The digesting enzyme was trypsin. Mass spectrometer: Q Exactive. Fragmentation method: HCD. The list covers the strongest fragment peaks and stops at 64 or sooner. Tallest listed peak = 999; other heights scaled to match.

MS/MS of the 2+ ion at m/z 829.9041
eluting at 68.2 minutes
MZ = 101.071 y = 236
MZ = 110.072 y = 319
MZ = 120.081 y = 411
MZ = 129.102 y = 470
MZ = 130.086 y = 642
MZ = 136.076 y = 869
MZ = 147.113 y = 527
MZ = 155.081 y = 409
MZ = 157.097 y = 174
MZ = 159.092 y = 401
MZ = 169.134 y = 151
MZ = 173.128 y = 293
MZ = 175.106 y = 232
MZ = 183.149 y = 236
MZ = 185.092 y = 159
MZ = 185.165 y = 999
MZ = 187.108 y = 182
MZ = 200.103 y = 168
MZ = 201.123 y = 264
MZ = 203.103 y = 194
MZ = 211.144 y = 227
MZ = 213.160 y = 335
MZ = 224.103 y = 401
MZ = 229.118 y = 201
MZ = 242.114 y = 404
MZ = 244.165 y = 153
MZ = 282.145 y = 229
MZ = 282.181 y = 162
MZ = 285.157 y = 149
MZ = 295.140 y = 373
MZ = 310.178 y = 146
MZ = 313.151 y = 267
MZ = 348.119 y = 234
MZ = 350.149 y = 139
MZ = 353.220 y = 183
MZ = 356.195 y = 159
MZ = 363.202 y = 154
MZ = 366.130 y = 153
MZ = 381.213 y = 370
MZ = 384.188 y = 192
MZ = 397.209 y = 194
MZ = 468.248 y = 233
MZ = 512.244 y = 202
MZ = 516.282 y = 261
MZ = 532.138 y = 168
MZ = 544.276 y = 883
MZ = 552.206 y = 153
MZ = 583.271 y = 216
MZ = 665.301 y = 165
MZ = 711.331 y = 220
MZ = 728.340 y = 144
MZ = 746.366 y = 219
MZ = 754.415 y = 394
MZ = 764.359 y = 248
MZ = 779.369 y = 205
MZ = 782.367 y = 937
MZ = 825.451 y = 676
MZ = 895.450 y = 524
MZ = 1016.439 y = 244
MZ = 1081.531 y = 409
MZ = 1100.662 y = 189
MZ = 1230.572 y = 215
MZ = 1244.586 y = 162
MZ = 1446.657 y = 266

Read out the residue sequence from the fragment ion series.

Precursor (2+) at m/z 829.9041: neutral mass 1657.794 Da.

We read the y series from the C-terminus, starting from water plus a proton (19.018):
y1 147.113: +128.095 = K
y2 310.178: +163.065 = Y
y3 397.209: +87.031 = S
y4 468.248: +71.039 = A
y5 583.271: +115.023 = D
y6 711.331: +128.060 = Q
y7 782.367: +71.036 = A
y8 895.450: +113.083 = L/I
y9 1081.531: +186.081 = W
y10 1244.586: +163.055 = Y
y12 1446.657: +202.071 = a gap that may be A + M, or C + V, or D + S (this step gives no order)
Final y -> MH+: 212.14 = a gap that may be L/I + V (this step gives no order)

The b-ion series, read from the N-terminus, with a start of 1.007 (one proton):
b2 213.160: +212.153 = a gap that may be L/I + V (this step gives no order)
b(n) 764.359: +551.199 = residues not identified by this step

Putting the steps together: [212.153 Da][202.071 Da]YWLAQDASYK. This is not a full sequence. L = Leu or Ile.

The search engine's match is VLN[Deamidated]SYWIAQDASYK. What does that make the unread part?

- VL: calculated 212.152, observed 212.153
- N[Deamidated]S: calculated 202.059, observed 202.071
Whole peptide: calculated 1657.799 Da, measured 1657.794.

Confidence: firm
Peaks accounted for: 101.07: Q immonium; 129.10: y1-18; 130.09: y1-17; 136.08: Y immonium; 147.11: y1; 159.09: W immonium; 185.17: a2; 213.16: b2; 310.18: y2; 348.12: internal-N[Deamidated]SY-18; 366.13: internal-N[Deamidated]SY; 397.21: y3; 468.25: y4; 552.21: internal-N[Deamidated]SYW; 583.27: y5; 711.33: y6; 764.36: b6; 782.37: y7; 895.45: y8; 1081.53: y9; 1244.59: y10; 1446.66: y12